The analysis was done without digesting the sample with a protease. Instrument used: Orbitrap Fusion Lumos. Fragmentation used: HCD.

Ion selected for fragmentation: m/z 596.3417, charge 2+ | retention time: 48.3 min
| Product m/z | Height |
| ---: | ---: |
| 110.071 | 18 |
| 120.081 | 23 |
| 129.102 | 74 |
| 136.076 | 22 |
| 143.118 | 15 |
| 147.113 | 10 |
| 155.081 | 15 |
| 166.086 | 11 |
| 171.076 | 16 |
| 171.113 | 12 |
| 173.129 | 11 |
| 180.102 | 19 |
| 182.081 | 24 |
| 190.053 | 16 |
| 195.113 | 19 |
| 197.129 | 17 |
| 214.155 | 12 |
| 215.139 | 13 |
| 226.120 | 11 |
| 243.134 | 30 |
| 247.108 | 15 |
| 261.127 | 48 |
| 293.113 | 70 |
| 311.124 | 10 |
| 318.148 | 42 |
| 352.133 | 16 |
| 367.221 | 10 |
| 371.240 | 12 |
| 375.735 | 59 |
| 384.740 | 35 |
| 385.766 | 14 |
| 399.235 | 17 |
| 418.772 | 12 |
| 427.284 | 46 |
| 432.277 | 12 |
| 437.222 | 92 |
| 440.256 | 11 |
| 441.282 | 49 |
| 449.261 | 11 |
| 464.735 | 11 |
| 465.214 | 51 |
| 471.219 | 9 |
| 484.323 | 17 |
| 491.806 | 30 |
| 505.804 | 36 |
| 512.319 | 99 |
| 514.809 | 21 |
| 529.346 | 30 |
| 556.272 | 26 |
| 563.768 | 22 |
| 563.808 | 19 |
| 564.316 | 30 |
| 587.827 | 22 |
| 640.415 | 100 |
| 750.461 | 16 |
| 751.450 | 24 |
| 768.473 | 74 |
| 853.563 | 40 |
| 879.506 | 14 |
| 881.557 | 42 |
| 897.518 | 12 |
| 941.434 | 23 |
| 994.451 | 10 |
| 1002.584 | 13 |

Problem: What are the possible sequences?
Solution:
1) REILKQIEY, probability 0.99

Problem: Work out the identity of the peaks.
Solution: 136.076 -> imm(Y), 182.081 -> y1, 215.139 -> int EI-CO, 243.134 -> int EI, 293.113 -> y2-H2O, 311.124 -> y2, 371.240 -> a3, 375.735 -> b6-H2O++, 384.740 -> b6++, 399.235 -> b3, 432.277 -> b7-H2O++, 441.282 -> b7++, 484.323 -> a4, 505.804 -> b8++, 512.319 -> b4, 587.827 -> parent-NH3++, 640.415 -> b5, 750.461 -> b6-H2O, 751.450 -> b6-NH3, 768.473 -> b6, 853.563 -> a7, 881.557 -> b7

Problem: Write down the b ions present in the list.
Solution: b3, b4, b5, b6, b7 and b8.

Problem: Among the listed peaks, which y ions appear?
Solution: y1 and y2.

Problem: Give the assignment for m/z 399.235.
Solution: At m/z 399.235 the ion is b3, which denotes the first 3 residues (REI), charge 1+.

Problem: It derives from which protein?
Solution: Deoxynucleoside triphosphate triphosphohydrolase SAMHD1 (SAMHD1, Q9Y3Z3), residues 442 to 450.